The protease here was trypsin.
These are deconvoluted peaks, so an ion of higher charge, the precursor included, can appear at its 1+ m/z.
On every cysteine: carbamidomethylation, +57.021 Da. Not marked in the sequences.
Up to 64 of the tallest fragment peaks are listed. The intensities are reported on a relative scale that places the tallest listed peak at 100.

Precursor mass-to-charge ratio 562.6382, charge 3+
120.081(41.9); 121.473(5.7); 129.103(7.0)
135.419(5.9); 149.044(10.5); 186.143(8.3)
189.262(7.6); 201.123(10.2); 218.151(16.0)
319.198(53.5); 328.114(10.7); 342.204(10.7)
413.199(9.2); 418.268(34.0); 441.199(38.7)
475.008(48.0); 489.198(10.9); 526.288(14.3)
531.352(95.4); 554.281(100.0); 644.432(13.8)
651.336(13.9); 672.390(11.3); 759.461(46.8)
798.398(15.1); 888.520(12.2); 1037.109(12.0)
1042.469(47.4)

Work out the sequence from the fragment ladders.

Precursor m/z 562.6382 at 3+ works out to 1684.893 Da neutral mass.

y series from the C-terminal end, starting value H2O + H+ (19.018):
y2 218.151: +199.133 = a gap, perhaps A + K
y3 319.198: +101.047 = T
y4 418.268: +99.070 = V
y5 531.352: +113.084 = L/I
y6 644.432: +113.080 = L/I
y7 759.461: +115.029 = D
y8 888.520: +129.059 = E
Taking the last y ion from MH+ leaves 797.38 = an unresolved gap

Here is the b series, read from the N-terminus and starting from a proton (1.007):
b? 441.199: +440.192 = an unresolved gap
b? 554.281: +113.082 = L/I
b? 651.336: +97.055 = P
b? 798.398: +147.062 = F
b? 1042.469: +244.071 = a gap, perhaps D + E, or M(+15.99) + P

From these steps alone: {440.192}LPFEDLLVT{199.133}. Leu and Ile weigh the same, so both are written L.

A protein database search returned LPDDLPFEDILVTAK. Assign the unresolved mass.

The gap of 440.192 is LPDD, calculated 440.191.
The gap of 199.133 is AK, calculated 199.132.
Calculated mass 1684.892 Da; observed 1684.893 Da.

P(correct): 0.98
Fragment ions:
imm F: 120.081
y1-18: 129.103
y2-17: 201.123
y2: 218.151
y3: 319.198
internal PDD: 328.114
internal DIL: 342.204
y4: 418.268
b4: 441.199
internal PFED: 489.198
a5: 526.288
y5: 531.352
b5: 554.281
y6: 644.432
b6: 651.336
y7: 759.461
b7: 798.398
y8: 888.520
b9: 1042.469